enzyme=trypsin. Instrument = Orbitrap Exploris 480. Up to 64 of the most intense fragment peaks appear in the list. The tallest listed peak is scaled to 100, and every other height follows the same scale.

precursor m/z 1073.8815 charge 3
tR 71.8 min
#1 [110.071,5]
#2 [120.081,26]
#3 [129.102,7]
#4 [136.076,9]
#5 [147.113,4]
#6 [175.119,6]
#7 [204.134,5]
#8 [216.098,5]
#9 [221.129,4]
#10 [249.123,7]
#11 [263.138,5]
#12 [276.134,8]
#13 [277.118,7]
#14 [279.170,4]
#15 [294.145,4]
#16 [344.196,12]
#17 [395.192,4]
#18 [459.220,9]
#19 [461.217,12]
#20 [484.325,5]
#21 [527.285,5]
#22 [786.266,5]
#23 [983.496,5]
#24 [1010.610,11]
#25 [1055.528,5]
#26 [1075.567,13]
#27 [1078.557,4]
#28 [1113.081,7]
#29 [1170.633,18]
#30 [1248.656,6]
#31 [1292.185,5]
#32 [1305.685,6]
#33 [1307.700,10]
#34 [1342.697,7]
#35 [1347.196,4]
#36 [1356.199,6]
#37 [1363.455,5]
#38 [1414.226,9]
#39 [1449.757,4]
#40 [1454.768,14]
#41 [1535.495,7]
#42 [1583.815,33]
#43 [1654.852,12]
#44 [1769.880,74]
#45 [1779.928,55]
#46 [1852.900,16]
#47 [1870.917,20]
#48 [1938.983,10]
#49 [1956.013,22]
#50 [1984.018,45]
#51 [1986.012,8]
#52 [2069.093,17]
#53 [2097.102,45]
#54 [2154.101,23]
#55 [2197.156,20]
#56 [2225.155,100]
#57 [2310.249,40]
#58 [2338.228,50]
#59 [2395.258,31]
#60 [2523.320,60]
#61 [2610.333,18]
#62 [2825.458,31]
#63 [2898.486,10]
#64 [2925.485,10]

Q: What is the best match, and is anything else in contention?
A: RRPIPIEGSETAFEADTIIGAIGQSTNTQF
Conf.: confident

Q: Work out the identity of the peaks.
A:
120.08  Imm-F
216.10  int QS
276.13  y2-H2O
277.12  y2-NH3
294.15  y2
395.19  y3
983.50  b18-H2O^2
1113.08  b21^2
1305.69  b25^2
1307.70  b12
1347.20  b26-H2O^2
1356.20  b26^2
1454.77  b13
1583.82  b14
1654.85  b15
1769.88  b16
1852.90  b17-H2O
1870.92  b17
1956.01  a18
1984.02  b18
2069.09  a19
2097.10  b19
2154.10  b20
2197.16  a21
2225.16  b21
2310.25  a22
2338.23  b22
2395.26  b23
2523.32  b24
2610.33  b25
2825.46  b27

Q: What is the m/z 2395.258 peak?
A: m/z 2395.258 represents b23, namely the first 23 residues (RRPIPIEGSETAFEADTIIGAIG), charge 1+.